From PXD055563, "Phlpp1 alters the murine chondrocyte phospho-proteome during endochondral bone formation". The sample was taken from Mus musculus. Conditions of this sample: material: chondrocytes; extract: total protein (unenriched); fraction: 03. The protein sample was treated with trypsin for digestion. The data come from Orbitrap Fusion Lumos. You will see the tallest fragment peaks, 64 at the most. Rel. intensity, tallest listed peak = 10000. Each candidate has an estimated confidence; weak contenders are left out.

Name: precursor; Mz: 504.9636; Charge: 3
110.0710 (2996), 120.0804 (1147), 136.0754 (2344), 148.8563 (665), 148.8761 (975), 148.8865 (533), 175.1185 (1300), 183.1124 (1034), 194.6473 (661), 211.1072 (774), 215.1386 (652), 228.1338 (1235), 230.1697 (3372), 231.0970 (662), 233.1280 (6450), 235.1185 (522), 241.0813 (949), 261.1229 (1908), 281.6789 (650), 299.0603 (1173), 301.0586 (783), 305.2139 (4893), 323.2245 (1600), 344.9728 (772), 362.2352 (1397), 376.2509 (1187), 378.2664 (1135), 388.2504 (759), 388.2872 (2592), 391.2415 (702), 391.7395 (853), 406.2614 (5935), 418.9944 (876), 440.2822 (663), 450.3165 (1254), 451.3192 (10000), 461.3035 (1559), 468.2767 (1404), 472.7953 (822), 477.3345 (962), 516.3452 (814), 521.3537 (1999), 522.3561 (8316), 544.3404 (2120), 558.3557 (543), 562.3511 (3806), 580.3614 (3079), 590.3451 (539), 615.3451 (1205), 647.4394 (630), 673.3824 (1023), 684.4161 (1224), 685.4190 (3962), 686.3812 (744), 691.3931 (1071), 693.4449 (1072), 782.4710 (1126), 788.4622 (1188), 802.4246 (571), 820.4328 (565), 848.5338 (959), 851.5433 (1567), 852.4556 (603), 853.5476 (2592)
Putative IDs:
  EK[+304.2071]EEIEK[+304.2071] (prob. 0.50)
  EK[+304.2071]EELEK[+304.2071] (prob. 0.50)
The sequence fits with Ile and with Leu.
Precursor neutral mass: 1511.869 Da
Interpreted peaks, taking the likeliest candidate:
110.0710 (2996) "?", 120.0804 (1147) "?", 136.0754 (2344) "?", 148.8563 (665) "?", 148.8761 (975) "?", 148.8865 (533) "?", 175.1185 (1300) "?", 183.1124 (1034) "?", 194.6473 (661) "?", 211.1072 (774) "?", 215.1386 (652) "?", 228.1338 (1235) "?", 230.1697 (3372) "?", 231.0970 (662) "?", 233.1280 (6450) "?", 235.1185 (522) "?", 241.0813 (949) "?", 261.1229 (1908) "?", 281.6789 (650) "b2^2", 299.0603 (1173) "?", 301.0586 (783) "?", 305.2139 (4893) "cleaved tag", 323.2245 (1600) "?", 344.9728 (772) "?", 362.2352 (1397) "?", 376.2509 (1187) "?", 378.2664 (1135) "?", 388.2504 (759) "?", 388.2872 (2592) "?", 391.2415 (702) "?", 391.7395 (853) "?", 406.2614 (5935) "?", 418.9944 (876) "?", 440.2822 (663) "?", 450.3165 (1254) "?", 451.3192 (10000) "y1", 461.3035 (1559) "?", 468.2767 (1404) "?", 472.7953 (822) "?", 477.3345 (962) "?", 516.3452 (814) "?", 521.3537 (1999) "?", 522.3561 (8316) "?", 544.3404 (2120) "b2-H2O", 558.3557 (543) "?", 562.3511 (3806) "b2", 580.3614 (3079) "y2", 590.3451 (539) "?", 615.3451 (1205) "?", 647.4394 (630) "?", 673.3824 (1023) "b3-H2O", 684.4161 (1224) "?", 685.4190 (3962) "?", 686.3812 (744) "?", 691.3931 (1071) "b3", 693.4449 (1072) "y3", 782.4710 (1126) "?", 788.4622 (1188) "?", 802.4246 (571) "b4-H2O", 820.4328 (565) "b4", 848.5338 (959) "?", 851.5433 (1567) "?", 852.4556 (603) "?", 853.5476 (2592) "?"